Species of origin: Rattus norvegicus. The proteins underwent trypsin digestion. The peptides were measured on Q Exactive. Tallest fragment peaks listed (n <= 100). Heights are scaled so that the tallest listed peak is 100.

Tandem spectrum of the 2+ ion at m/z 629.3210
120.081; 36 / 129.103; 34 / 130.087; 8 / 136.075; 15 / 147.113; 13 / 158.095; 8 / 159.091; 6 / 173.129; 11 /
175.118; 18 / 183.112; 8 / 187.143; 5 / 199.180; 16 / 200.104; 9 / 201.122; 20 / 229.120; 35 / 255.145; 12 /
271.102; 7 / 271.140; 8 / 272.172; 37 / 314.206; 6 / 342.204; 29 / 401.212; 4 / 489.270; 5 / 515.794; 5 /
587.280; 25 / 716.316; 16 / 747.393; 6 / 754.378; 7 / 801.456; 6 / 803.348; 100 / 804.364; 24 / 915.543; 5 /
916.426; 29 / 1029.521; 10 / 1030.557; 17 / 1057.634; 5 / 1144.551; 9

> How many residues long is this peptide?
Residues: 11.

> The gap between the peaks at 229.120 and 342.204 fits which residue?
The gap amounts to 113.084; the matching residue is leucine or isoleucine (L/I) at residue mass 113.084.

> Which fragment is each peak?
y1 175.118
y2 272.172
y3 401.212
y5 587.280
y6 716.316
y7 803.348
y8 916.426
y9 1029.521
y10 1144.551
b2 229.120
b3 342.204
y1-NH3 158.095
y2-NH3 255.145
a2 201.122
a3 314.206

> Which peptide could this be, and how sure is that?
LDLISEGEEPR, probability 99%

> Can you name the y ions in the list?
y1, y2, y3, y5, y6, y7, y8, y9 and y10.

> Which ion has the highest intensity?
The peak at m/z 803.348 is assigned to y7, which represents the last 7 residues (SEGEEPR), charge 1+.

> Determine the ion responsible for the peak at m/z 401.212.
mz=401.212; ion=y3; description=the last 3 residues (EPR), charge 1+